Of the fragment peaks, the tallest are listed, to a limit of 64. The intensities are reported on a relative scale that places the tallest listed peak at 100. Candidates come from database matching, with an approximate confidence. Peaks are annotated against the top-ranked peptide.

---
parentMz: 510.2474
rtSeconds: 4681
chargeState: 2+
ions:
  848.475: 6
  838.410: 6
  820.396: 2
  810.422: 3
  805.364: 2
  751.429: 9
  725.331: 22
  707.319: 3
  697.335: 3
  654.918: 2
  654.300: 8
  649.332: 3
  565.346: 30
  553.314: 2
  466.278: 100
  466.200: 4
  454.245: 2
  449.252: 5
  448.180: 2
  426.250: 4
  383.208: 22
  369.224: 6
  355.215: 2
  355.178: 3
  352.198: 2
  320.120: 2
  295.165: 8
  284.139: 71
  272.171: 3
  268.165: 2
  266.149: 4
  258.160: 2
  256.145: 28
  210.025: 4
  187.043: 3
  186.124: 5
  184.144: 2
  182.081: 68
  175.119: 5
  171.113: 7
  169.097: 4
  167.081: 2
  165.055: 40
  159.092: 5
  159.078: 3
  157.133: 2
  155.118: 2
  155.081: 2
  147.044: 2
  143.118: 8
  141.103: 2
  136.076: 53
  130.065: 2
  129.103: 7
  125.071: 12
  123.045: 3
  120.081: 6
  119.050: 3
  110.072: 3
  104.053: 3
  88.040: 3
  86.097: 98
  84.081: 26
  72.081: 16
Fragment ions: 182.081: y1 | 295.165: y2 | 654.300: b6 | 725.331: b7 | 838.410: b8 | 707.319: b7-H2O | 820.396: b8-H2O | 697.335: a7 | 810.422: a8 | 84.081: immonium K-NH3 | 86.097: immonium L/I | 104.053: immonium M | 136.076: immonium Y
Proposed sequence: KMSSYGALY [90%]
Mods: none
Formula: C46H70N10O14S
Matched intensity: 39%
Taxon: Leishmania tarentolae
Observed mass: 1018.480 Da
Order not fixed by the main ion series: K1-G6
Probably co-isolated: VAPWVPPPR, charge 2, m/z 509.80; its peaks: 171.113: b2 | 175.119: y1 | 268.165: b3 | 272.171: y2 | 369.224: y3 | 454.245: b4 | 466.278: y4 | 553.314: b5 | 565.346: y5 | 751.429: y6 | 848.475: y7

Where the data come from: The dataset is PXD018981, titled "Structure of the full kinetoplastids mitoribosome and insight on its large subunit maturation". Species listed for the study: Leishmania tarentolae and Trypanosoma cruzi cruzi. Cleavage enzyme: trypsin. Analysis was carried out on Q Exactive.